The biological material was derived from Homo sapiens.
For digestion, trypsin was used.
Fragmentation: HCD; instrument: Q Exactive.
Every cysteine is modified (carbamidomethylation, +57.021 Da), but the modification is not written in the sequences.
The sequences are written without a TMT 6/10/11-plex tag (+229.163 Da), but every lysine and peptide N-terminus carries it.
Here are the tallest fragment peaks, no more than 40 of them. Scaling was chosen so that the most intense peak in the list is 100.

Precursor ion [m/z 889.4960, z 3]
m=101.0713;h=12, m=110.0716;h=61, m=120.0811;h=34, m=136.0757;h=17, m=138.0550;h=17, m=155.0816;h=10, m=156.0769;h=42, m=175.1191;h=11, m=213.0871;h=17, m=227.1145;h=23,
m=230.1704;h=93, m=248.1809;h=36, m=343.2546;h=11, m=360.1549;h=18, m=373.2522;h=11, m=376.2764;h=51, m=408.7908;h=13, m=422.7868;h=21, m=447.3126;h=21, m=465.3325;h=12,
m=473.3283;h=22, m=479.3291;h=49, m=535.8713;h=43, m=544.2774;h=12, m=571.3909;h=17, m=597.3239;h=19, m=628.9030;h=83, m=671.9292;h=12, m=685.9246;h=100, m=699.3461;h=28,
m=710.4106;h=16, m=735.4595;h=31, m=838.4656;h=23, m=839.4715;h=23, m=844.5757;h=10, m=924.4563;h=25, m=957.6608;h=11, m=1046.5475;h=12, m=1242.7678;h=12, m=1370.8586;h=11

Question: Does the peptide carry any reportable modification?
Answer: No, nothing to report.

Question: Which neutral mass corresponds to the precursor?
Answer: Applying (m/z − 1.00728) × 3 yields 2665.466 Da.

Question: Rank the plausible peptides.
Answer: KGTVLLADNVICPGAPDFLAH, near certain

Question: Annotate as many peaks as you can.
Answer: 156.0769 = y1 | 227.1145 = y2 | 699.3461 = y6 | 924.4563 = y9 | 373.2522 = b3++ | 422.7868 = b4++ | 479.3291 = b5++ | 535.8713 = b6++ | 571.3909 = b7++ | 628.9030 = b8++ | 685.9246 = b9++ | 735.4595 = b10++ | 155.0816 = PG internal | 213.0871 = PD internal | 360.1549 = PDF internal | 544.2774 = PDFLA internal | 110.0716 = imm(H) | 120.0811 = imm(F) | 230.1704 = cleaved tag

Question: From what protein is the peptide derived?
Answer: Catechol O-methyltransferase (COMT, P21964), residues 212 to 232.

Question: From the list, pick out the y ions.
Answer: y1, y2, y6 and y9.